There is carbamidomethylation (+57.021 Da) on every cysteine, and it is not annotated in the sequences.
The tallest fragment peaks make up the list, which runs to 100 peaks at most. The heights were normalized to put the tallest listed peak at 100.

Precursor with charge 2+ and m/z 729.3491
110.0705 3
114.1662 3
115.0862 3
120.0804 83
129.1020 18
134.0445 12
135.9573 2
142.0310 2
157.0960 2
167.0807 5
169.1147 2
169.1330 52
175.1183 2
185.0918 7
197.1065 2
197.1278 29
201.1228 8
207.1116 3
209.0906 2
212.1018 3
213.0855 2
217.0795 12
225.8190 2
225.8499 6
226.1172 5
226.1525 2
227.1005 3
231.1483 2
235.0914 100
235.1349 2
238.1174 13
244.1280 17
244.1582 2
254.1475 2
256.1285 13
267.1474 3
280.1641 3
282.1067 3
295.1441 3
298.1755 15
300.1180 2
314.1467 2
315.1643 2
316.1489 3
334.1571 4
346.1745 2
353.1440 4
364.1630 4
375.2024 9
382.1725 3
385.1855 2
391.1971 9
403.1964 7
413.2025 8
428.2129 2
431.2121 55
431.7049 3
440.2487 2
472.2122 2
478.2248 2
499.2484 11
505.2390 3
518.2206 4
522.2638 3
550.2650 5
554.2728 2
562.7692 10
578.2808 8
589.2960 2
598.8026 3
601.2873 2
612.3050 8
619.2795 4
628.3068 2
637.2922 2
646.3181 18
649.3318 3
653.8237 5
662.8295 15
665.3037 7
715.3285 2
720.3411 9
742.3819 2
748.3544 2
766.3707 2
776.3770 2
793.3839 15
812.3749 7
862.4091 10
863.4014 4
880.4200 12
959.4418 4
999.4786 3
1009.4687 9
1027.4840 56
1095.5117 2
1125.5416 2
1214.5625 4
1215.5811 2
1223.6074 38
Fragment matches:
m/z 134.04: y1
m/z 235.09: y2
m/z 334.16: y3
m/z 431.21: y4
m/z 578.28: y5
m/z 665.30: y6
m/z 812.37: y7
m/z 959.44: y8
m/z 1214.56: y11
m/z 244.13: b2
m/z 428.21: b4
m/z 499.25: b5
m/z 646.32: b6
m/z 793.38: b7
m/z 880.42: b8
m/z 1027.48: b9
m/z 562.77: b10++
m/z 1223.61: b11
m/z 612.31: b11++
m/z 662.83: b12++
m/z 217.08: y2-H2O
m/z 316.15: y3-H2O
m/z 413.20: y4-H2O
m/z 226.12: b2-H2O
m/z 227.10: b2-NH3
m/z 628.31: b6-H2O
m/z 862.41: b8-H2O
m/z 863.40: b8-NH3
m/z 431.70: b8-H2O++
m/z 1009.47: b9-H2O
m/z 505.24: b9-H2O++
m/z 653.82: b12-H2O++
m/z 720.34: precursor-H2O++
m/z 157.10: int. PS-CO
m/z 167.08: int. PS-H2O
m/z 169.13: int. PV-CO
m/z 185.09: int. PS
m/z 197.13: int. PV
m/z 201.12: int. VT
m/z 213.09: int. DP
m/z 238.12: int. PSA-H2O
m/z 256.13: int. PSA
m/z 267.15: int. FF-CO
m/z 280.16: int. PVT-H2O
m/z 282.11: int. DPS-H2O
m/z 295.14: int. FF
m/z 298.18: int. PVT
m/z 300.12: int. DPS
m/z 364.16: int. FFS-H2O
m/z 382.17: int. FFS
m/z 403.20: int. PSAF
m/z 550.27: int. PSAFF
m/z 637.29: int. PSAFFS
m/z 120.08: imm(F)
Sequence: KDPSAFFSFPVTD - 0.99
Mods: none
Theoretical neutral mass: 1456.6874 Da
Precursor error: -2.6 ppm
Protein: Bromodomain-containing protein 7 (BRD7, Q9NPI1)
Location: 150-162
Precursor neutral mass: 1456.684 Da
Specificity: one end was not made by the enzyme
Stretches of unproven order: K1-D2, P3-S4

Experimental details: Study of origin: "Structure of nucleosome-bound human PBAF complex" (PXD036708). The origin of the sample is Homo sapiens. Conditions of this sample: strain: Expi293F; material: purified recombinant PBAF complex bound to acetylated nucleosome; treatment: DSS cross-linking with ADP-BeF3. Cleavage enzyme: trypsin. Spectra were acquired by HCD fragmentation; the instrument was Q Exactive.